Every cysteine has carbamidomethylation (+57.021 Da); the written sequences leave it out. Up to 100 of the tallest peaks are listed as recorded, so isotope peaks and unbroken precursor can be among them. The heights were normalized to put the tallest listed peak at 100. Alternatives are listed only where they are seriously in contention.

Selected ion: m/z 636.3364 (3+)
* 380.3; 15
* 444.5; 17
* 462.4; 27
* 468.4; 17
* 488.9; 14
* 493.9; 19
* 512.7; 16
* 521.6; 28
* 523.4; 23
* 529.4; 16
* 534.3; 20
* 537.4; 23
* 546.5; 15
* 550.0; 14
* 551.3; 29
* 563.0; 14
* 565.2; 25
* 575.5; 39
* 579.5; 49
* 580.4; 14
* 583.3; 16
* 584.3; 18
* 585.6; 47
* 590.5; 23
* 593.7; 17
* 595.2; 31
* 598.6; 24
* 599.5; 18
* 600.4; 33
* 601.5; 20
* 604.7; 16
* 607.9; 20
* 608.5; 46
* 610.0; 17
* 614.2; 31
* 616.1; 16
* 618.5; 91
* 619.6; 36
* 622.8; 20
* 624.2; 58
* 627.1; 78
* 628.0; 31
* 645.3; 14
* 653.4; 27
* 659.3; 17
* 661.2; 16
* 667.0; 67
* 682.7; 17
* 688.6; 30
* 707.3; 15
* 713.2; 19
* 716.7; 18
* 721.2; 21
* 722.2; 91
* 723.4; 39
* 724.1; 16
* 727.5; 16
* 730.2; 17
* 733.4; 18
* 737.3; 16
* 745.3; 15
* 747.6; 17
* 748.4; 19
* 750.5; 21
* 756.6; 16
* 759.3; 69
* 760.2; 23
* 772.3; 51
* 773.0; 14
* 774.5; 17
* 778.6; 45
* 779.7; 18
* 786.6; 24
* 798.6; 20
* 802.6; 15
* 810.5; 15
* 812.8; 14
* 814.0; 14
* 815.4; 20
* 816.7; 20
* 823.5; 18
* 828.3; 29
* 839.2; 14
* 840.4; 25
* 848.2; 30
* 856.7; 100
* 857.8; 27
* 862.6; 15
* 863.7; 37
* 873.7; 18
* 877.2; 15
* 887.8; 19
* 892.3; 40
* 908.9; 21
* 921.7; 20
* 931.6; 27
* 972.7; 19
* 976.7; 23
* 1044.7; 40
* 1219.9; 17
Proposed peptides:
* [-17.0265]-QHIYQPLIDQLLAEDK, probability 99%
Precursor mass error: +2.0 ppm
Cleavages seen: 10 of 15
Source protein: Glutamate--tRNA ligase (gltX, A6QEI0)
Organism: Staphylococcus aureus
Precursor neutral mass: 1905.987 Da
Ion assignments: 462.4 -> y4; 488.9 -> b8++; 546.5 -> b9++; 575.5 -> y5; 579.5 -> y10++; 653.4 -> b5; 667.0 -> b11++; 688.6 -> y6; 750.5 -> b6; 759.3 -> b13++; 816.7 -> y7; 823.5 -> b14++; 863.7 -> b7; 931.6 -> y8; 976.7 -> b8; 1044.7 -> y9; 1219.9 -> b10

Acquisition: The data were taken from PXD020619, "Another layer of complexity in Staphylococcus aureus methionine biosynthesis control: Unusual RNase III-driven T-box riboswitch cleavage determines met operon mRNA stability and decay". Source organism: Staphylococcus aureus subsp. aureus str. Newman. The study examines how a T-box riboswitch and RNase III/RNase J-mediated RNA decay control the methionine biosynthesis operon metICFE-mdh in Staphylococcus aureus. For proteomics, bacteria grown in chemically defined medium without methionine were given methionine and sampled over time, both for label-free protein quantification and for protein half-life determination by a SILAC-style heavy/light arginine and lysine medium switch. Proteins were digested with trypsin. The method of fragmentation was CID. Low-resolution MS/MS; allow 0.5 m/z on fragment masses.